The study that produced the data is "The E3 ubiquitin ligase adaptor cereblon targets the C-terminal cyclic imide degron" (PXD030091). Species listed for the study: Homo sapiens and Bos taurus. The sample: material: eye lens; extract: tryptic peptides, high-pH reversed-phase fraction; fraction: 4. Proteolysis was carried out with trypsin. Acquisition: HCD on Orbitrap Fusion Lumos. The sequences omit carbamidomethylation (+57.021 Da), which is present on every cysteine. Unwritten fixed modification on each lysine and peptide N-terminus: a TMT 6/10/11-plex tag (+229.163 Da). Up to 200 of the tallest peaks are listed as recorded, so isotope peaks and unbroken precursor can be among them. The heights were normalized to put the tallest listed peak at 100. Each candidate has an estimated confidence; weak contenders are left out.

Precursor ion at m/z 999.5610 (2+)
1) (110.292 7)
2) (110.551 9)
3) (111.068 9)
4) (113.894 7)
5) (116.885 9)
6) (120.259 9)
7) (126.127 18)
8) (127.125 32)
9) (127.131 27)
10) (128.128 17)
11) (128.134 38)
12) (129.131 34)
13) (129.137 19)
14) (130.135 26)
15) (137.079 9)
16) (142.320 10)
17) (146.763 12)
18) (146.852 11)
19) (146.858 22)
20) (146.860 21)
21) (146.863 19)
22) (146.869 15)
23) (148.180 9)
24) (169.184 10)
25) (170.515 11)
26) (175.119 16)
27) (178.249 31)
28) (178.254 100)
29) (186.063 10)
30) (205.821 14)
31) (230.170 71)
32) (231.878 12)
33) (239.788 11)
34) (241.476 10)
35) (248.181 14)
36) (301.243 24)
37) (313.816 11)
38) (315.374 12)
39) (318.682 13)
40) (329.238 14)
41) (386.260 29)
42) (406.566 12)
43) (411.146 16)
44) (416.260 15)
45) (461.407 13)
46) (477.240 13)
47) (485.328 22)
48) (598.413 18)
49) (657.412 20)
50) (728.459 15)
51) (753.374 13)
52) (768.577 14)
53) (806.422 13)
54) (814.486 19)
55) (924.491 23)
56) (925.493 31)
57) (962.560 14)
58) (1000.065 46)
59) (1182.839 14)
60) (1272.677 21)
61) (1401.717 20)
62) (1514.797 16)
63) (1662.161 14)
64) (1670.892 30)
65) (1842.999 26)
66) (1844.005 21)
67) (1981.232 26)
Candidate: VGVLESFLPGQPEAVAR
Confidence: secure
Runners-up: -
Elemental formula: C88[13C]4H149N22[15N]O26 | Error: -3.7 ppm | Share of listed intensity explained: 35% | Bonds covered: 8 of 16 | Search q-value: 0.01 | Source protein: Glutathione synthetase (GSS, Q5EAC2) | Protein positions: 314-330 | Measured neutral mass: 1997.107 Da
Matched peaks: 175.119 y1, 416.260 y4, 924.491 y9, 329.238 b1, 386.260 b2, 485.328 b3, 598.413 b4, 814.486 b6, 301.243 a1, 230.170 cleaved tag, 126.127 tag reporter, 127.125 tag reporter, 127.131 tag reporter, 128.128 tag reporter, 128.134 tag reporter, 129.131 tag reporter, 129.137 tag reporter, 130.135 tag reporter